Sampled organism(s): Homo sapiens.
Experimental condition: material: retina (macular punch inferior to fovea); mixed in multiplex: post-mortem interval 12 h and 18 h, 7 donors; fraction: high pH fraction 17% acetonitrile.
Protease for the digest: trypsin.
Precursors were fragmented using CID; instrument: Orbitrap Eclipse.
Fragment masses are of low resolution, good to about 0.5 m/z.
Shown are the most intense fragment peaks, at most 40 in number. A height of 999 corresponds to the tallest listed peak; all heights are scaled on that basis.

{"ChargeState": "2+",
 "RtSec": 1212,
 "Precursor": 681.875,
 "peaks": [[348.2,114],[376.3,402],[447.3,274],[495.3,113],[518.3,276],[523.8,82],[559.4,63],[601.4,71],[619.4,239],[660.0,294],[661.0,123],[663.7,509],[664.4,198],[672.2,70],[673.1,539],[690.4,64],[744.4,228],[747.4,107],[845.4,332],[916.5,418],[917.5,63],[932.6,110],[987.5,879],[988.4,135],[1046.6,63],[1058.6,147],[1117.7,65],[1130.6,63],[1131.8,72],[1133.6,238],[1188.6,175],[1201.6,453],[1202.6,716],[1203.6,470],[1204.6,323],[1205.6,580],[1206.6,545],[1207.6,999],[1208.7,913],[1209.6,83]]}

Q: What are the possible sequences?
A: [TMTpro]-AAATAGGQGGAAR
How sure: almost certain

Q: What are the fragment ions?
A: 348.2 [a1+]; 376.3 [b1+]; 447.3 [b2+]; 518.3 [b3+]; 559.4 [y6+]; 601.4 [b4-H2O+]; 619.4 [b4+]; 673.1 [prec-H2O++]; 690.4 [b5+]; 744.4 [y9+]; 747.4 [b6+]; 845.4 [y10+]; 916.5 [y11+]; 917.5 [y11+ isotope]; 932.6 [b8+]; 987.5 [y12+]; 988.4 [y12+ isotope]; 1046.6 [b10+]; 1117.7 [b11+]; 1188.6 [b12+]

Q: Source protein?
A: Tubby protein homolog (TUB, P50607), residues 112 to 124.

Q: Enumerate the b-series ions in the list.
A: b1, b2, b3, b4, b5, b6, b8, b10, b11 and b12.